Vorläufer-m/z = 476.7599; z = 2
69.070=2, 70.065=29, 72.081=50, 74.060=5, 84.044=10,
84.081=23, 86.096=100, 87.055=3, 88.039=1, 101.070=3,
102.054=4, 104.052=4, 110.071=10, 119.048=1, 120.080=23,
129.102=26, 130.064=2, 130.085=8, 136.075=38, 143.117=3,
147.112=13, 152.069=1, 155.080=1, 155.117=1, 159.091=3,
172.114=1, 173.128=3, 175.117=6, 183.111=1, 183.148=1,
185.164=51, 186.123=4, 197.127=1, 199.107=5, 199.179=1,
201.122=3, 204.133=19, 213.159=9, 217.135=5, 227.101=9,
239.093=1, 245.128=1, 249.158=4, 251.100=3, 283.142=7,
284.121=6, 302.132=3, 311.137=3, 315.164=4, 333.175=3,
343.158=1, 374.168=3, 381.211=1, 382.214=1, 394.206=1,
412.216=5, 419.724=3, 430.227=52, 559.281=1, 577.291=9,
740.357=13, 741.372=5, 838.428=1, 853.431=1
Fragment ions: 147.112 [y(1)] | 204.133 [y(2)] | 333.175 [y(3)] | 430.227 [y(4)] | 577.291 [y(5)] | 740.357 [y(6)] | 213.159 [b(2)] | 129.102 [y(1)-H2O] | 130.085 [y(1)-NH3] | 186.123 [y(2)-H2O] | 315.164 [y(3)-H2O] | 412.216 [y(4)-H2O] | 559.281 [y(5)-H2O] | 185.164 [a(2)] | 199.107 [int(PE-CO)] | 227.101 [int(PE)] | 245.128 [int(FP)] | 283.142 [int(YF-CO)] | 284.121 [int(PEG)] | 311.137 [int(YF)] | 374.168 [int(FPE)] | 70.065 [Imm-P] | 72.081 [Imm-V] | 84.044 [Imm-E-H2O] | 84.081 [Imm-K-NH3] | 86.096 [Imm-L/I] | 102.054 [Imm-E] | 120.080 [Imm-F] | 136.075 [Imm-Y]
Best match: VIYFPEGK (99%)
Mods: none
Elemental formula: C47H69N9O12
Intensity explained: 85%
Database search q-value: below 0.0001
Species: Mytilus edulis

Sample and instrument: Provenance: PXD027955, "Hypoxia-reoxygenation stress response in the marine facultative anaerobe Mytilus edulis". Organism of origin: Mytilus edulis. Conditions of this sample: material: digestive gland mitochondria; extract: phosphoprotein enrichment; treatment: normoxic control. Peptides were generated by digestion with trypsin. The measurements were made on Q Exactive.